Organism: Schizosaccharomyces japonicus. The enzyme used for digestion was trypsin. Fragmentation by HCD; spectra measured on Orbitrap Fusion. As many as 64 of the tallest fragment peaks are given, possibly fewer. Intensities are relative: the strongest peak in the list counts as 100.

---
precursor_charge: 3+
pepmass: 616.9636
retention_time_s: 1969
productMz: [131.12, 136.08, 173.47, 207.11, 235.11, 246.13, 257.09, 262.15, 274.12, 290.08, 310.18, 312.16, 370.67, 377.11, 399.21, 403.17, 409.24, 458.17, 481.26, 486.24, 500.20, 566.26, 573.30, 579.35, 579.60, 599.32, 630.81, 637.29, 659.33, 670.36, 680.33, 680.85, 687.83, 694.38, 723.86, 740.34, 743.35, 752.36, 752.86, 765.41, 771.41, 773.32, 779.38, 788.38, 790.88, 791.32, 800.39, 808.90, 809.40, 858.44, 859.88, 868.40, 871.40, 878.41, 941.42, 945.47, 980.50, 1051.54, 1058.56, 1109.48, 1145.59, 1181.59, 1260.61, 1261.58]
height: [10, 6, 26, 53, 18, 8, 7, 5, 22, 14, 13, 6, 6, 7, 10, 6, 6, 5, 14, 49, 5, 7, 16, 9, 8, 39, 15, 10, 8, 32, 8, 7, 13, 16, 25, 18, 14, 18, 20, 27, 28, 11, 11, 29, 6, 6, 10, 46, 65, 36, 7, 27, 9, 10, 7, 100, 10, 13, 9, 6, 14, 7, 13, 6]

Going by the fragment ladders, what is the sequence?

The neutral mass of the precursor (m/z 616.9636, 3+) is 1847.869 Da.

y ions in order from the C-terminus, measured from water plus a proton (19.018):
y2 262.15: +243.13 = a gap, perhaps D + K, or R + S
y3 399.21: +137.06 = H
y4 486.24: +87.03 = S
y5 599.32: +113.08 = L/I
y6 670.36: +71.04 = A
y7 771.41: +101.05 = T
y8 858.44: +87.03 = S
y9 945.47: +87.03 = S
y10 1058.56: +113.09 = L/I
y11 1145.59: +87.03 = S
y12 1260.61: +115.02 = D
Remainder from the last y ion to MH+: 588.27 = unidentified residues

b ions, from the N-terminus, starting at a proton (1.007):
b2 274.12: +273.11 = a gap, perhaps C(+57.02) + L/I, or S + W
b3 403.17: +129.05 = E
b 791.32: +388.15 = unidentified residues

Joining the ladders at b 403.17 and y 1260.61: 186.10 = a gap, perhaps S + V

The steps fix (273.11 Da)E(186.10 Da)DSLSSTALSH(243.13 Da), where a mass stands for residues that they leave open. I and L are not distinguished.

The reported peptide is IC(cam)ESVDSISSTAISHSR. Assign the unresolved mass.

IC(cam) accounts for the 273.11 gap (calc. 273.115).
SV accounts for the 186.10 gap (calc. 186.100).
SR accounts for the 243.13 gap (calc. 243.133).
Its calculated mass is 1847.868 Da, and the precursor gives 1847.869.

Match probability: 0.99
What each peak is: 262.15 = y(2), 399.21 = y(3), 486.24 = y(4), 599.32 = y(5), 670.36 = y(6), 771.41 = y(7), 858.44 = y(8), 945.47 = y(9), 1058.56 = y(10), 1145.59 = y(11), 573.30 = y(11)^2+, 1260.61 = y(12), 630.81 = y(12)^2+, 723.86 = y(14)^2+, 788.38 = y(15)^2+, 868.40 = y(16)^2+, 274.12 = b(2), 403.17 = b(3), 791.32 = b(7), 779.38 = y(15)-H2O^2+, 859.88 = y(16)-NH3^2+, 773.32 = b(7)-H2O, 246.13 = a(2), 290.08 = int C(cam)E, 377.11 = int C(cam)ES